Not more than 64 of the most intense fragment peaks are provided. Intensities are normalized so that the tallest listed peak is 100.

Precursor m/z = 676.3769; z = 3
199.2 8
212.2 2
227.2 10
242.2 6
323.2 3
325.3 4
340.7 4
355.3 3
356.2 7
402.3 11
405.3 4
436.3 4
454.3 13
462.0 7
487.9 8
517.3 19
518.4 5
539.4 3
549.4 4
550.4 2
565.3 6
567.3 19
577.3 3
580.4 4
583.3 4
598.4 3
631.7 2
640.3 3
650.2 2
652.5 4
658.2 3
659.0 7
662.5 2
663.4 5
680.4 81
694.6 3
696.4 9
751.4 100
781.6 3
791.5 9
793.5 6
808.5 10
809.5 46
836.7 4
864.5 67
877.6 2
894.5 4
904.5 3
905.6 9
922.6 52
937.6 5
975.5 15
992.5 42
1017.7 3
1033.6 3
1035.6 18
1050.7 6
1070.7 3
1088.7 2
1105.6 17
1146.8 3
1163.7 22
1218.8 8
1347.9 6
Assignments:
ion	m/z
y3 +QVR	402.3
y4 +D	517.3
y5 +Y	680.4
y6 +A	751.4
y7 +I	864.5
y8 +Q	992.5
y9 +L	1105.6
y10 +I	1218.8
y14²⁺	836.7
b2 +IL	227.2
b3 +E	356.2
b5 +PN	567.3
b7 +LE	809.5
b8 +I	922.6
b8²⁺	462.0
b9 +L	1035.6
b10 +Q	1163.7
b15²⁺	877.6
y8-NH3	975.5
y8-H2O²⁺	487.9
b5-H2O	549.4
b7-H2O	791.5
b8-H2O	904.5
b8-NH3	905.6
b9-H2O	1017.7
a2	199.2
a6	652.5
Possible sequences:
* ILEPNLEILQIAYDQVR (firm, 99%)
Modifications: none
Theoretical neutral mass: 2026.1099 Da
Mass error: -0.5 ppm
Matched intensity: 79%
Bonds covered: 12 of 16
Observed mass: 2026.109 Da
Order not fixed by the main ion series: P4-N5, L6-E7, V16-R17

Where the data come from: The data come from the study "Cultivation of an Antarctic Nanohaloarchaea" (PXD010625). The study cultivates the Antarctic nanohaloarchaeon Candidatus Nanohaloarchaeum antarcticus and shows it depends on the haloarchaeal host Halorubrum lacusprofundi. Proteomics of an enrichment co-culture rich in the nanohaloarchaeon assessed its metabolic pathways and the very large SPEARE protein. Protein from one culture was separated by gel electrophoresis into molecular-weight slices, and each slice was analysed. Sample conditions: run type: fraction series; organism: Candidatus Nanohaloarchaeum antarcticus with Halorubrum lacusprofundi (enrichment co-culture); material: cells (whole cell protein extract); extract: SDS-PAGE gel slice, in-gel trypsin digest; fraction: gel slice 95-175 kDa. Digestion enzyme: trypsin. These spectra were measured on Orbitrap Fusion Lumos. The fragment scans are low resolution (about ±0.5 m/z).